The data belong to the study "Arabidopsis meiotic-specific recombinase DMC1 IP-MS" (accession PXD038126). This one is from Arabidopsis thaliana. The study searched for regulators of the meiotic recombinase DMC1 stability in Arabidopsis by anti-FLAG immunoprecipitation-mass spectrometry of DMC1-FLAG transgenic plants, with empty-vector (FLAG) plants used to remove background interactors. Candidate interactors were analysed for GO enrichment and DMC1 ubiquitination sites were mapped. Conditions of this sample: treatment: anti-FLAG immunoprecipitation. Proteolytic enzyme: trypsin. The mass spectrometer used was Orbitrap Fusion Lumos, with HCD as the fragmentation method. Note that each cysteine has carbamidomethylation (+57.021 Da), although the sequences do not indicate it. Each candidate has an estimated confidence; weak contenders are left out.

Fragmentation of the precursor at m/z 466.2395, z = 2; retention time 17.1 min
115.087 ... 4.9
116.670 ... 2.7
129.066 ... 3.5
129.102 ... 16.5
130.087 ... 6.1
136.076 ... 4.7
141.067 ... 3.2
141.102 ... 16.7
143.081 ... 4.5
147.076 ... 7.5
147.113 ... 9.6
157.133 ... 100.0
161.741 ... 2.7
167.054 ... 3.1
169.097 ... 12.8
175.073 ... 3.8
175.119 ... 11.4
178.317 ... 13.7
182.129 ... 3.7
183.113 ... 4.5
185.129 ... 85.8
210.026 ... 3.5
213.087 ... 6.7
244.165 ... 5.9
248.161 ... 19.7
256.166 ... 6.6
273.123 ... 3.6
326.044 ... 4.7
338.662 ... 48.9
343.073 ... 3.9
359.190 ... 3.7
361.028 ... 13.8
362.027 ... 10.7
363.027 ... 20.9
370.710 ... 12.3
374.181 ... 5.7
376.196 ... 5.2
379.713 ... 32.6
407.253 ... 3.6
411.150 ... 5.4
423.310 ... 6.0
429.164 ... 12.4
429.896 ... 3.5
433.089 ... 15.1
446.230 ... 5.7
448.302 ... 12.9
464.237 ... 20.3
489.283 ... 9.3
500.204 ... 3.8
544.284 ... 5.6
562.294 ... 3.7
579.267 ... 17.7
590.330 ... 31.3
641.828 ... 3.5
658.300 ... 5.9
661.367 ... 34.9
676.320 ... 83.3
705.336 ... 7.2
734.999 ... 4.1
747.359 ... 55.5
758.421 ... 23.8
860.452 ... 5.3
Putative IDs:
* ALAPDSETK | near certain, 99%
Modifications: none
Molecular formula: C39H66N10O16
Theoretical neutral mass: 930.4658 Da
Explained intensity: 60%
Bonds covered: 7 of 8
Order not shown by the fragments: S6-E7
What each peak is:
  157.133 a2
  185.129 b2
  676.320 y6
  747.359 y7
  338.662 y6^2
  464.237 y4
  248.161 y2
  579.267 y5
  141.102 AP-28 internal
  129.102 y1-18
  169.097 AP internal
  429.164 PDSE internal
  147.113 y1
  213.087 PD internal
  256.166 b3
  130.087 y1-17
  658.300 y6-18
  446.230 y4-18
  374.181 y7^2
  860.452 y8
  359.190 y3-18